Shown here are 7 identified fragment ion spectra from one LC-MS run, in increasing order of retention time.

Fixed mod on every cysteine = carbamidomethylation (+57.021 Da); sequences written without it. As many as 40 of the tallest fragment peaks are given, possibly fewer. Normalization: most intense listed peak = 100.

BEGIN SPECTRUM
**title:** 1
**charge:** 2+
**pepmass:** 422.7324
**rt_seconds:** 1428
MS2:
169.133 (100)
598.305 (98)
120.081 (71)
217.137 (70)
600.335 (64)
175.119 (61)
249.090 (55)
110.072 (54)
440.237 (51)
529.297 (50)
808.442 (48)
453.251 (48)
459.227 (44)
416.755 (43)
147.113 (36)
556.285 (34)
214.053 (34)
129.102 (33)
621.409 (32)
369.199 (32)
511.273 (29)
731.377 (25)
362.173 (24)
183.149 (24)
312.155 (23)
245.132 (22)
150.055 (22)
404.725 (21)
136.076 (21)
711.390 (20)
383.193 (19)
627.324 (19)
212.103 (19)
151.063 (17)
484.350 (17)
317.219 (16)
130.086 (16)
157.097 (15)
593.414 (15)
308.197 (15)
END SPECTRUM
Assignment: LMAPDVAK (very strong, 99%)
Molecular formula: C37H65N9O11S
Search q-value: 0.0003
Fragment annotation:
| m/z | ion |
|---|---|
| 147.113 | y1 |
| 317.219 | y3 |
| 529.297 | y5 |
| 600.335 | y6 |
| 731.377 | y7 |
| 245.132 | b2 |
| 627.324 | b6 |
| 129.102 | y1-H2O |
| 130.086 | y1-NH3 |
| 217.137 | a2 |
| 312.155 | internal PDV |
| 383.193 | internal APDV |
Looks chimeric with: TM(+15.99)IPPLSAAGHR [z=3] - y1 175.119, b2 249.090, b3 362.173, y3 369.199, y4 440.237, b4 459.227, y5 511.273, b5 556.285, y6 598.305, y7 711.390, y8 808.442

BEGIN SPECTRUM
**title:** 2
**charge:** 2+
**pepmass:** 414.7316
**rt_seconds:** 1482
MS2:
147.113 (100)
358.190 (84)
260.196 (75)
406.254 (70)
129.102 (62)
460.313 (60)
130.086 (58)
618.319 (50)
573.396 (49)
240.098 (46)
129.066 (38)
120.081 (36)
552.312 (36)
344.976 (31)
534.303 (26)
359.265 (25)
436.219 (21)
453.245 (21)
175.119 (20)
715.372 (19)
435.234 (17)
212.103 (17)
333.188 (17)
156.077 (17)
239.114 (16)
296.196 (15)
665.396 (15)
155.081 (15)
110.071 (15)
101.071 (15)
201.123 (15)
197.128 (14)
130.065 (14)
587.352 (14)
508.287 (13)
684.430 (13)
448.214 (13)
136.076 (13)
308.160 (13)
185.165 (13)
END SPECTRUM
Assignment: IPGIDTGR (very strong, 99%)
Molecular formula: C35H61N11O12
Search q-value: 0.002
Fragment annotation:
| m/z | ion |
|---|---|
| 175.119 | y1 |
| 333.188 | y3 |
| 448.214 | y4 |
| 618.319 | y6 |
| 715.372 | y7 |
| 358.190 | y7^2+ |

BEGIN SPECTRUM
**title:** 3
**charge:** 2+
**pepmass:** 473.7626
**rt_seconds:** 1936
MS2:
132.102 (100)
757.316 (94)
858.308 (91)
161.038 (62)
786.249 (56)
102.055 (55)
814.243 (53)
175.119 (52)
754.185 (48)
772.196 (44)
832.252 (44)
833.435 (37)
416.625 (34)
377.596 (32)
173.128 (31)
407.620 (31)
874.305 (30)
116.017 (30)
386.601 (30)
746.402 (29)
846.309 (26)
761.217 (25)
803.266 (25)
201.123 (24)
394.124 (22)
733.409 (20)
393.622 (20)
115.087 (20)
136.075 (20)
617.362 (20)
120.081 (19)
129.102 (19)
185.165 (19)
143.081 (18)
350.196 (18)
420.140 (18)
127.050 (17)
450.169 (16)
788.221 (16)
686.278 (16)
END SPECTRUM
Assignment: LSELDTLR (strong, 90%)
Molecular formula: C40H71N11O15
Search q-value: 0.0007
Fragment annotation:
| m/z | ion |
|---|---|
| 175.119 | y1 |
| 617.362 | y5 |
| 746.402 | y6 |
| 833.435 | y7 |
| 201.123 | b2 |
| 173.128 | a2 |
| 102.055 | immonium E |

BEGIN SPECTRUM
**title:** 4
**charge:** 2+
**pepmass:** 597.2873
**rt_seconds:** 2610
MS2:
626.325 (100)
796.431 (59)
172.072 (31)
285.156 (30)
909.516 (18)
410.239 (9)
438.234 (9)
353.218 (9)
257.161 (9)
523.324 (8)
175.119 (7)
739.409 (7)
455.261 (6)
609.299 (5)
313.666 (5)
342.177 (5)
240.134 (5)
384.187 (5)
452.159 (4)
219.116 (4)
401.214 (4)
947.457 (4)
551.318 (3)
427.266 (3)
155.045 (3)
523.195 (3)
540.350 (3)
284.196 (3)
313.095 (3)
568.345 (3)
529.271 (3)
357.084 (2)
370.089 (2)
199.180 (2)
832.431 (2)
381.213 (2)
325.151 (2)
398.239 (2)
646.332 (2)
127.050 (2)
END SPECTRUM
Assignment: M(+15.99)VDSVADWVR (strong, 90%)
Molecular formula: C51H80N14O17S
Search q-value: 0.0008
Fragment annotation:
| m/z | ion |
|---|---|
| 175.119 | y1 |
| 646.332 | y5 |
| 832.431 | y7 |
| 947.457 | y8 |
| 257.161 | y2-NH3 |
| 219.116 | a2 |
Looks chimeric with: GNLIGIPGAPER [z=2] - b2 172.072, b3 285.156, b4 398.239, y3 401.214, b5 455.261, y5 529.271, b6 568.345, y6 626.325, y7 739.409, y8 796.431, y9 909.516

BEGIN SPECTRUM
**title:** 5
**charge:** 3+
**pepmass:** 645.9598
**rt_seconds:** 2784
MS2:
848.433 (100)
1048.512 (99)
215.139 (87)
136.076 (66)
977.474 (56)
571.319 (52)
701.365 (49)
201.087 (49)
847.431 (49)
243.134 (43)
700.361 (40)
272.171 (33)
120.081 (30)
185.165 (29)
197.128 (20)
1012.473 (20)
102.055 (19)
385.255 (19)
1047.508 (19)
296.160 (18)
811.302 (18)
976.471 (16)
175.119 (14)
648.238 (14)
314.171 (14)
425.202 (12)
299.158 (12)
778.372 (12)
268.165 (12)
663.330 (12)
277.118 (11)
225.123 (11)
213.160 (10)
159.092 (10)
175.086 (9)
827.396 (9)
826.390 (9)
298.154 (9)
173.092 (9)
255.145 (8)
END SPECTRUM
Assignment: RNDDM(+15.99)YLFSPYDVER (strong, 90%)
Molecular formula: C84H122N22O29S
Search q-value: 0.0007
Fragment annotation:
| m/z | ion |
|---|---|
| 175.119 | y1 |
| 778.372 | y6 |
| 1012.473 | y8 |
| 648.238 | b5 |
| 811.302 | b6 |
| 102.055 | immonium E |
| 120.081 | immonium F |
| 136.076 | immonium Y |
Looks chimeric with: ELAEFEGELPR [z=2] - b2 243.134, y2 272.171, b3 314.171, y3 385.255, y5 571.319, y6 700.361, y7 847.431, y8 976.471, y9 1047.508

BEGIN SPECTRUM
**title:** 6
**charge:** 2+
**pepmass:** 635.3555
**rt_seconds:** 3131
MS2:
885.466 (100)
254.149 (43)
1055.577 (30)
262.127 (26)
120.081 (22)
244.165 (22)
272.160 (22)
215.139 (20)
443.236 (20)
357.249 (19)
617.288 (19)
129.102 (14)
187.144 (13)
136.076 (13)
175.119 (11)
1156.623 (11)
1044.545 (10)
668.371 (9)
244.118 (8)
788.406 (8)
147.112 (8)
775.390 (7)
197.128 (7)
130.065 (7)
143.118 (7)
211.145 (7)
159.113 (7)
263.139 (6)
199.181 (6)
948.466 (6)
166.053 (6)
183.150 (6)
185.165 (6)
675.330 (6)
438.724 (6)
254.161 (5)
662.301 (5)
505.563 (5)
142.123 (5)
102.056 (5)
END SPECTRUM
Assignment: ITGLPLEEIER (very strong, 99%)
Molecular formula: C56H96N14O19
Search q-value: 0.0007
Fragment annotation:
| m/z | ion |
|---|---|
| 175.119 | y1 |
| 675.330 | y5 |
| 788.406 | y6 |
| 885.466 | y7 |
| 443.236 | y7^2+ |
| 1055.577 | y9 |
| 1156.623 | y10 |
| 215.139 | b2 |
| 272.160 | b3 |
| 197.128 | b2-H2O |
| 254.149 | b3-H2O |
| 187.144 | a2 |
| 244.165 | a3 |
| 183.150 | internal LP-CO |
| 211.145 | internal LP |
| 102.056 | immonium E |

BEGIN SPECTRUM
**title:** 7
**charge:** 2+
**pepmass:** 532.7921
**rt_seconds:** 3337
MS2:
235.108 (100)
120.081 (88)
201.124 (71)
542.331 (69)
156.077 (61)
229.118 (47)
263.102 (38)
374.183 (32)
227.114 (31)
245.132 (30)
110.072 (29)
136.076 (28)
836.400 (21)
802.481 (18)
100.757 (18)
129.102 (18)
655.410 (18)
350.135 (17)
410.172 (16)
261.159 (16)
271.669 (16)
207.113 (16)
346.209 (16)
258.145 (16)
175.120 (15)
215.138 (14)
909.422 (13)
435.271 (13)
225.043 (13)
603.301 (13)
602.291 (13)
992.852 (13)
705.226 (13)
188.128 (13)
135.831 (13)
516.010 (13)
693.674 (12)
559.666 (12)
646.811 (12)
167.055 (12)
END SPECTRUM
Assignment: DFFLPVAQK (very strong, 98%)
Molecular formula: C52H77N11O13
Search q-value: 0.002
Fragment annotation:
| m/z | ion |
|---|---|
| 346.209 | y3 |
| 542.331 | y5 |
| 271.669 | y5^2+ |
| 655.410 | y6 |
| 802.481 | y7 |
| 263.102 | b2 |
| 410.172 | b3 |
| 129.102 | y1-H2O |
| 258.145 | y2-NH3 |
| 235.108 | a2 |
| 120.081 | immonium F |

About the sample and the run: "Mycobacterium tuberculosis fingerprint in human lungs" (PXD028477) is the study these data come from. Species in the dataset: Homo sapiens and Mycobacterium tuberculosis H37Rv. The sample: material: exhaled breath condensate; extract: total protein, trypsin digest. The proteins underwent trypsin digestion. These spectra were measured on Q Exactive HF-X.